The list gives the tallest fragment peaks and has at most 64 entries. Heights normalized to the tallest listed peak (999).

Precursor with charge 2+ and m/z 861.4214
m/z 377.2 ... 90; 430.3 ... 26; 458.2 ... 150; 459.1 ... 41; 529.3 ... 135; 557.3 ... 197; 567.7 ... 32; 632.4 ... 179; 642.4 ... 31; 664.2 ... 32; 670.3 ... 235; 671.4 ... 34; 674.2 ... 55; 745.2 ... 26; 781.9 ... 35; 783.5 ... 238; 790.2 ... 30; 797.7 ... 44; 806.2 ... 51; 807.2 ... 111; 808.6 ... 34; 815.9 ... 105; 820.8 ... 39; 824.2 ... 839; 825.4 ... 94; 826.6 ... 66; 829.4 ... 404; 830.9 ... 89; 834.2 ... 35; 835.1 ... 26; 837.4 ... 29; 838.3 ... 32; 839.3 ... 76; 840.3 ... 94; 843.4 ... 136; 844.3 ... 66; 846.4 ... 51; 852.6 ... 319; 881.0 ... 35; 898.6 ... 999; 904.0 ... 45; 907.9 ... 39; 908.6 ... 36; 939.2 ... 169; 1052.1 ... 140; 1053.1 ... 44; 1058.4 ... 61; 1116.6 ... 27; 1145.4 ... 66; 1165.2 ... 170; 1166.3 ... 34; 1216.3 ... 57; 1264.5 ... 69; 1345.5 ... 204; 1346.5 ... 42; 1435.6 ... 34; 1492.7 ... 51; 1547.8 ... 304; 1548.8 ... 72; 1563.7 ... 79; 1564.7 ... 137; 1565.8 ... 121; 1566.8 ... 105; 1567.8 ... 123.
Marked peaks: 377.2: y3, 430.3: a3, 458.2: b3, 459.1: b3 M+1, 529.3: a4, 557.3: b4, 642.4: a5, 664.2: y6, 670.3: b5, 671.4: b5 M+1, 783.5: b6, 806.2: y7-H2O, 807.2: y7-NH3, 824.2: y7, 852.6: prec-H2O²⁺, 898.6: b7, 939.2: y8, 1058.4: b8, 1145.4: b9, 1165.2: y10, 1166.3: y10 M+1, 1264.5: y11, 1345.5: b11, 1346.5: b11 M+1, 1435.6: y13, 1547.8: b13, 1548.8: b13 M+1
Rank 1: [+229.1629]-GGNVLLDC[+57.0215]SAESDR
Reliability: 0.99
Lower-ranked matches: none in contention
Modified residues: a TMT 6/10/11-plex tag on the N-terminus and carbamidomethylation on C8
Formula: C66[13C]4H117N20[15N]O27S
Theoretical neutral mass: 1720.8253 Da
Precursor mass error: +1.7 ppm
Bonds covered: 10 of 13

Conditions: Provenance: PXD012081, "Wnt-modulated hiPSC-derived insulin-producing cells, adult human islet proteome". The sample analysed here came from Homo sapiens. Recorded for this sample: run type: fraction series; material: hiPSC-derived pancreatic endocrine cells and adult pancreatic islets (mixed in TMT pool); extract: basic pH reversed-phase peptide fraction. Digestion enzyme: trypsin. Instrument used: Orbitrap Fusion. Fragmentation used: CID. Expect fragment mass errors of up to 0.5 m/z.